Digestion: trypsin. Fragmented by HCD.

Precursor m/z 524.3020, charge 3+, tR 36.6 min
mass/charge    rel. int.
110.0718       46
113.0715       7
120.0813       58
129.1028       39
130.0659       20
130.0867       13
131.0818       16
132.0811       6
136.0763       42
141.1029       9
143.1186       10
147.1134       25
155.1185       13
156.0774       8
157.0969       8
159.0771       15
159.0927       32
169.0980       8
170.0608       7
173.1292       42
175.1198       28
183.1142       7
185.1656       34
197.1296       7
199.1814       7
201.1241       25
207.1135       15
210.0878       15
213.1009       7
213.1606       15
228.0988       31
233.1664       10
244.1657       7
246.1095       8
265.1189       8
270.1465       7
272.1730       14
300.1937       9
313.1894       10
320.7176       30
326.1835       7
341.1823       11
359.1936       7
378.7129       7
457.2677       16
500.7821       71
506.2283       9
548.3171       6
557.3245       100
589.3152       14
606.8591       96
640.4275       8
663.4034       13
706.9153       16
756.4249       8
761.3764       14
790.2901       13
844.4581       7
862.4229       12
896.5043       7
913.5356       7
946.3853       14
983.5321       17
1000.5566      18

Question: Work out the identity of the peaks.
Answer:
- 175.1198: y1 +R
- 272.1730: y2 +P
- 640.4275: y5 +IVR
- 320.7176: y5++
- 457.2677: y8++ +GTD
- 1000.5566: y9 +S
- 500.7821: y9++
- 557.3245: y10++ +I
- 606.8591: y11++ +V
- 663.4034: y12++ +I
- 706.9153: y13++ +S
- 159.0771: b2 +AS
- 246.1095: b3 +S
- 359.1936: b4 +I
- 896.5043: y8-NH3
- 983.5321: y9-NH3
- 548.3171: y10-H2O++
- 228.0988: b3-H2O
- 341.1823: b4-H2O
- 131.0818: a2
- 173.1292: int. SI-CO
- 183.1142: int. SI-H2O
- 185.1656: int. IV-CO
- 201.1241: int. SI
- 213.1606: int. IV
- 300.1937: int. SIV

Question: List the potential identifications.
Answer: ASSIVISGTDIVRPR (confidence 0.99)

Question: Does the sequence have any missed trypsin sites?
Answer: None present.

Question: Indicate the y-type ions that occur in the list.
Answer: y1, y2, y5, y8, y9, y10, y11, y12 and y13.

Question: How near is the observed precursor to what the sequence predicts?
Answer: Using the theoretical m/z of 524.3019, one obtains an error of +0.2 ppm.